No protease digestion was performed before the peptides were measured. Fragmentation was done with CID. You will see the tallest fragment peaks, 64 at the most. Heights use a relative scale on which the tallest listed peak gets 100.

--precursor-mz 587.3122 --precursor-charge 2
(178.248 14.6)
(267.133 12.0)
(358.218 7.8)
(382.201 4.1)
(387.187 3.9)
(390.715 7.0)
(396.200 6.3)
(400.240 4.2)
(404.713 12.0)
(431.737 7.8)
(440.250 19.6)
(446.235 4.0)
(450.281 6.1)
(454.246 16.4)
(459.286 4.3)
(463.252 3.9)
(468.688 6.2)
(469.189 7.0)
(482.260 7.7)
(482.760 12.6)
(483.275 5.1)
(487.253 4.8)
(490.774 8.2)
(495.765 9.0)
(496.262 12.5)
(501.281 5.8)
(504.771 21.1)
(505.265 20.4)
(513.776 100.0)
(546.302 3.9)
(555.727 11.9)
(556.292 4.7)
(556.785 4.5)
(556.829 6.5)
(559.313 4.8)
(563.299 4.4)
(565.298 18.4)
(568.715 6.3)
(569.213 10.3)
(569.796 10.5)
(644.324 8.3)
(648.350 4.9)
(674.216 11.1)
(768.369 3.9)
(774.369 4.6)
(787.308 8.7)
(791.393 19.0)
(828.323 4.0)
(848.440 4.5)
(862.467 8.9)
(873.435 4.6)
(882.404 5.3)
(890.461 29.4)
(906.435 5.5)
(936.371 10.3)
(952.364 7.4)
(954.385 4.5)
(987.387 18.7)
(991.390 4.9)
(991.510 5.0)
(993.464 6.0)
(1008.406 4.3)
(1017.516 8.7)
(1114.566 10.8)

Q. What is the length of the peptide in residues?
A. Residue count: 10.

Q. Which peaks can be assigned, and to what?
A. y2 = 267.133 | b7-NH3²⁺ = 396.200 | b3 = 400.240 | b7²⁺ = 404.713 | b8²⁺ = 454.246 | b9-H2O²⁺ = 495.765 | b9-NH3²⁺ = 496.262 | b9²⁺ = 504.771 | b6-NH3 = 644.324 | b7-NH3 = 791.393 | b8-NH3 = 890.461 | b9-NH3 = 991.510 | y9 = 1017.516

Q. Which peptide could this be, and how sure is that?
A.
1. RSRGFGFVTF, 0.99

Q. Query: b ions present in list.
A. b3, b7, b8 and b9.

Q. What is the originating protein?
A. RNA-binding protein Musashi homolog 1 (MSI1, O43347), residues 59 to 68; number of other genes with the same peptide: 3.

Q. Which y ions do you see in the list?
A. y2 and y9.

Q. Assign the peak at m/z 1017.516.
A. m/z 1017.516 is y9: the last 9 residues (SRGFGFVTF), charge 1+.